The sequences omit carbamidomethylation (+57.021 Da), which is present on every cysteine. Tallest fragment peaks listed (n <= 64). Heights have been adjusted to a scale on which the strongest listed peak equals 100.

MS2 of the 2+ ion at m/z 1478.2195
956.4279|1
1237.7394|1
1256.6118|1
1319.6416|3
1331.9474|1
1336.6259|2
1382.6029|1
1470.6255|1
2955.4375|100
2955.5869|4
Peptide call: M[Oxidation]GIPLPYAIPINPDGSFSIQIDEDIHS - 0.60
Precursor neutral mass: 2954.424 Da
Ions assigned:
956.4279|1 y8
1237.7394|1 none
1256.6118|1 none
1319.6416|3 y24++
1331.9474|1 none
1336.6259|2 none
1382.6029|1 none
1470.6255|1 none
2955.4375|100 p
2955.5869|4 none

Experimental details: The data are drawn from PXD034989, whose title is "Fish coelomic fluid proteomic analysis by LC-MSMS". The proteins had been digested by trypsin. The instrument was timsTOF Pro.